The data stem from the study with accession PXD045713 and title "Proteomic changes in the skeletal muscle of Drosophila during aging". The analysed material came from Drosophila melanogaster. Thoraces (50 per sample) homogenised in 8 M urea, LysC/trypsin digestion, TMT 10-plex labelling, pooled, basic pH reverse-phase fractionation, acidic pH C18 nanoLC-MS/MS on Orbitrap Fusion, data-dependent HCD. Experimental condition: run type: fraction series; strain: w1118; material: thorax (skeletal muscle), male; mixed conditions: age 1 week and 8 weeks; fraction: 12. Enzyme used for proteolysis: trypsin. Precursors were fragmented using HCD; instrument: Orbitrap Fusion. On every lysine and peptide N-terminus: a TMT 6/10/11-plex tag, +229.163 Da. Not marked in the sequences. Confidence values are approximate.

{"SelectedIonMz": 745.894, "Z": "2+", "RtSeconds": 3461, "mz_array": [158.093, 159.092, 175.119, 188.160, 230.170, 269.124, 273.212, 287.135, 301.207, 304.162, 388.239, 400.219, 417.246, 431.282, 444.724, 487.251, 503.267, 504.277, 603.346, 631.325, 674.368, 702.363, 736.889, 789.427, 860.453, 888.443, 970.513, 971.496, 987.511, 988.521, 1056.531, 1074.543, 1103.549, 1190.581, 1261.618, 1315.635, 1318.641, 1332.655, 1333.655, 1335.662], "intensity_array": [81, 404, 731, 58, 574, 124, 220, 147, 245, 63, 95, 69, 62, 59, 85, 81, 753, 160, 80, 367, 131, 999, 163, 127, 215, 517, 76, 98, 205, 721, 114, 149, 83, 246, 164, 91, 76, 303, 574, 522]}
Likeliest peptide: ASDQAWVSLER
P(correct): 0.99
Close rivals: none close
PTMs: only the fixed ones
Calculated monoisotopic mass: 1489.7728 Da
Bond coverage: 10 of 10
Protein match: Dynein heavy chain, cytoplasmic (Dhc64C, P37276)
Protein's organism: Drosophila melanogaster
Measured neutral mass: 1489.773 Da
Order taken from the database: none
Peak assignments: y1 = 175.119; y2 = 304.162; y3 = 417.246; y4 = 504.277; y5 = 603.346; y6 = 789.427; y8 = 988.521; y9 = 1103.549; y10 = 1190.581; b1 = 301.207; b2 = 388.239; b3 = 503.267; b4 = 631.325; b5 = 702.363; b6 = 888.443; b7 = 987.511; b8 = 1074.543; y1-NH3 = 158.093; y2-NH3 = 287.135; y3-NH3 = 400.219; y4-NH3 = 487.251; y8-H2O = 970.513; y8-NH3 = 971.496; b8-H2O = 1056.531; a1 = 273.212; a5 = 674.368; precursor-H2O++ = 736.889; W immonium = 159.092; whole tag = 230.170